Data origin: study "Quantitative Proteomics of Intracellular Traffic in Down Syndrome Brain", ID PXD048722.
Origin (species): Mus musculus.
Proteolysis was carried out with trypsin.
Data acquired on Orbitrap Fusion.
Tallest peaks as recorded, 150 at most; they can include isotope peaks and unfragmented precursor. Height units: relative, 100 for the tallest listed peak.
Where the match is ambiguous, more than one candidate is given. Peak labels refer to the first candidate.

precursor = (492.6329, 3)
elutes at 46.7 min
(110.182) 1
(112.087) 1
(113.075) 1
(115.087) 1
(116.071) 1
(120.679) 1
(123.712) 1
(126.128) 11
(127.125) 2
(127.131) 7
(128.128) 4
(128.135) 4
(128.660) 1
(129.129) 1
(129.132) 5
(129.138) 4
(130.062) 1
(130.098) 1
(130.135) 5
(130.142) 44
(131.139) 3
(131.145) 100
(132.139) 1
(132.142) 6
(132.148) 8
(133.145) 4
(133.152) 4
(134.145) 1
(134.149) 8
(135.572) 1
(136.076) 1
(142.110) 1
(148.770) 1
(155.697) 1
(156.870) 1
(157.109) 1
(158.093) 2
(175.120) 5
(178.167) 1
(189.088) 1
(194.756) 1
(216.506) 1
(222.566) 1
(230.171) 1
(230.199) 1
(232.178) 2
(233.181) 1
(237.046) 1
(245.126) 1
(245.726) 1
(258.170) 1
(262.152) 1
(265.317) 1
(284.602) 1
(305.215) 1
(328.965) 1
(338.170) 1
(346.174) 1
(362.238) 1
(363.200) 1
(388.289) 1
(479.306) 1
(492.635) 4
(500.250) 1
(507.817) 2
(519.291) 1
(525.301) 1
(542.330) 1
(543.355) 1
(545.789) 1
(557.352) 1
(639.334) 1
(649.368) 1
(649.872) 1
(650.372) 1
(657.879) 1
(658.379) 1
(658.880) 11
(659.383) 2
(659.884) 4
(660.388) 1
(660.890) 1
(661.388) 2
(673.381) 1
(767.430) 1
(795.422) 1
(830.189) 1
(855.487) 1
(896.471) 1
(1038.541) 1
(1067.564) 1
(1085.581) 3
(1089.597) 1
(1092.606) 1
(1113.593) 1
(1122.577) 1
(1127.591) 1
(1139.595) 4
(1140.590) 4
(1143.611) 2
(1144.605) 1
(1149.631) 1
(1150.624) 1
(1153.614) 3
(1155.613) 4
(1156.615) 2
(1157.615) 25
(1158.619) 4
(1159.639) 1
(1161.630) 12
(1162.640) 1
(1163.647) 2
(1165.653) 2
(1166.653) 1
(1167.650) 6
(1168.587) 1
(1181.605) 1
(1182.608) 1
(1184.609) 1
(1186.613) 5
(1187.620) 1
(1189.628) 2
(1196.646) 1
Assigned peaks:
y(1) +R 175.120
y(2) +S 262.152
y(3) +T 363.200
y(5) +GV 519.291
b(1) +(+304.21)-G 362.238
b(2) +Y 525.301
b(3)++ +K(+304.21) 479.306
b(4)++ +G 507.817
b(5)++ +V 557.352
y(1)-H2O 157.109
y(1)-NH3 158.093
y(2)-NH3 245.126
y(3)-NH3 346.174
prec+++ 492.635
imm(R-NH3) 112.087
imm(Y) 136.076
whole tag 305.215
reporter ion 126.128
reporter ion 127.125
reporter ion 127.131
reporter ion 128.128
reporter ion 128.135
reporter ion 129.129
reporter ion 129.132
reporter ion 129.138
reporter ion 130.135
reporter ion 130.142
reporter ion 131.139
reporter ion 131.145
reporter ion 132.139
reporter ion 132.142
reporter ion 132.148
reporter ion 133.145
reporter ion 133.152
reporter ion 134.145
reporter ion 134.149
First choice: (+304.21)-GYK(+304.21)GVTSR
P(correct): 90%
Elemental formula: C53[13C]14H112N14[15N]4O18 | Theoretical neutral mass: 1474.8753 Da | Bonds covered: 7 of 7 | Protein: Large ribosomal subunit protein uL3 (Rpl3, P27659) | Observed mass: 1474.877 Da